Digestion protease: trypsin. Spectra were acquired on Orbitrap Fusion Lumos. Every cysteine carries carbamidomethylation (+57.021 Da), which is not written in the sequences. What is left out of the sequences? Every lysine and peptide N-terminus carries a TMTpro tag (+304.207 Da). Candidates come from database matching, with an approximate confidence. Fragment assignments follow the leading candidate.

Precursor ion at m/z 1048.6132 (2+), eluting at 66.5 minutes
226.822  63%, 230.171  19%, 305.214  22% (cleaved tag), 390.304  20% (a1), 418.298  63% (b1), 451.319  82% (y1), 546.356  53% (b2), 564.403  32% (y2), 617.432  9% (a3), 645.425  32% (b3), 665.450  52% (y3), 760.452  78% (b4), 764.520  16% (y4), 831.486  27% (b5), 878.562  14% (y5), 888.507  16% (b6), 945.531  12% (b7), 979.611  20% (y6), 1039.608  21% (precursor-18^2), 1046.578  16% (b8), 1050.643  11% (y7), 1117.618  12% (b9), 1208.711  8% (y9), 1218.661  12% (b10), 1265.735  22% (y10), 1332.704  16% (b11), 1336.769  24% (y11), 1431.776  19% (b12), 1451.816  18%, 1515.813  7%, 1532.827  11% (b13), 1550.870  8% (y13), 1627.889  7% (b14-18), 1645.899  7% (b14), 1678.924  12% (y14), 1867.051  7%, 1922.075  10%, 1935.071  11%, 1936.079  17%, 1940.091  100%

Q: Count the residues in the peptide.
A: Number of residues: 15.

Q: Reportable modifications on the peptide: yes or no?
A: No, none.

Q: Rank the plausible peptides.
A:
- LQVDAGGTATNVTLK (very strong)

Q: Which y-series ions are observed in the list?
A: y1, y2, y3, y4, y5, y6, y7, y9, y10, y11, y13 and y14.

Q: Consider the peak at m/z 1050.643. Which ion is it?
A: The identity of the m/z 1050.643 peak is y7: the last 7 residues (ATNVTLK), charge 1+.

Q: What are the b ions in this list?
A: b1, b2, b3, b4, b5, b6, b7, b8, b9, b10, b11, b12, b13 and b14.